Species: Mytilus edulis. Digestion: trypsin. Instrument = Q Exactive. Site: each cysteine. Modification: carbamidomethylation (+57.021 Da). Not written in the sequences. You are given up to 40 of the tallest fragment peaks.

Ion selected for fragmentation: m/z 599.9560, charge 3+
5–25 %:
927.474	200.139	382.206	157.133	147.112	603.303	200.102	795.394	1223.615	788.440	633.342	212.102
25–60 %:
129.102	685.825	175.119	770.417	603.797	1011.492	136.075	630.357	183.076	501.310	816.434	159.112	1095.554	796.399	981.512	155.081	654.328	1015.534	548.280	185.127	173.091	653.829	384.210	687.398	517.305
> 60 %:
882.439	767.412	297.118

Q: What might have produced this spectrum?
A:
- EANIM(ox)QNVDHENIVR, probability 99%

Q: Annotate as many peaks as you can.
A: 173.091 (a2), 175.119 (y1), 183.076 (b2-18), 297.118 (b3-18), 384.210 (y6^2), 501.310 (y4), 548.280 (y9^2), 603.303 (y10-18^2), 603.797 (y10-17^2), 630.357 (y5), 653.829 (y11-64^2), 654.328 (y11-64^2+i), 685.825 (y11^2), 767.412 (y6), 882.439 (y7), 981.512 (y8), 1095.554 (y9), 1223.615 (y10)

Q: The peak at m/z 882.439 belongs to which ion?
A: m/z 882.439: y7, the last 7 residues (DHENIVR), charge 1+.

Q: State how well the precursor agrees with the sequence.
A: We calculate m/z 599.9565, so the error is -0.8 ppm.

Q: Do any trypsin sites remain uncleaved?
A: No site was missed.

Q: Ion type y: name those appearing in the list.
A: y1, y4, y5, y6, y7, y8, y9, y10 and y11.